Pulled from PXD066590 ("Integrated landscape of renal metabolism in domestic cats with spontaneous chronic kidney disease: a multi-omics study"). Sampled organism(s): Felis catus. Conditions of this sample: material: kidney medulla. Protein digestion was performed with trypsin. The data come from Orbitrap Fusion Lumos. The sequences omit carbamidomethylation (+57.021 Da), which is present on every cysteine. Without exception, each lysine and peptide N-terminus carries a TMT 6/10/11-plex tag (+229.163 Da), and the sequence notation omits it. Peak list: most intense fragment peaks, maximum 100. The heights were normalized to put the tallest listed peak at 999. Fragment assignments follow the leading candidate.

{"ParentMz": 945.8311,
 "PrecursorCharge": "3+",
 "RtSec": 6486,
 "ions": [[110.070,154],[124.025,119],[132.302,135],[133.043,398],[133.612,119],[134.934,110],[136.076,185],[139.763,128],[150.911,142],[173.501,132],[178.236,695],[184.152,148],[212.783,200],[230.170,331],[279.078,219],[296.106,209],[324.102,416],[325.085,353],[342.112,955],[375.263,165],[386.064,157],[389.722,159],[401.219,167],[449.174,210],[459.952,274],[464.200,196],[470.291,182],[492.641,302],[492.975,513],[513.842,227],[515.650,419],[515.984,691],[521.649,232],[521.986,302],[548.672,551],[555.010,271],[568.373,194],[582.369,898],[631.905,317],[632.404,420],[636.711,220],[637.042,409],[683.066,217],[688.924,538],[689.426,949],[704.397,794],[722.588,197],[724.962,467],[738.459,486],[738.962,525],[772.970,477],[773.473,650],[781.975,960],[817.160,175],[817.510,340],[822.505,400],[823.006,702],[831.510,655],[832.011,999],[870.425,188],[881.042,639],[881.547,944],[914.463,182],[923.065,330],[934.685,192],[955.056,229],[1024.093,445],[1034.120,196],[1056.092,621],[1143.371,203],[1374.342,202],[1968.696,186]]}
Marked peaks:
110.070,imm(H)
133.043,imm(C(cam))
136.076,imm(Y)
230.170,cleaved tag
324.102,y2-H2O
342.112,y2
449.174,int. VM[Oxidation]SD
513.842,b6++
582.369,b7++
631.905,b8++
632.404,b8++ isotope
688.924,b9++
738.459,b10++
738.962,b10++ isotope
772.970,b11-H2O++
773.473,b11-H2O++ isotope
781.975,b11++
822.505,b12-H2O++
823.006,b12-H2O++ isotope
831.510,b12++
832.011,b12++ isotope
881.042,b13++
881.547,b13++ isotope
ID: LAGKPTHVNVSVVM[Oxidation]SDVEGVCY [good]
Mods: oxidation on M14
Error: +0.1 ppm
Explained intensity: 47%
Bond coverage: 9 of 21
Measured neutral mass: 2834.471 Da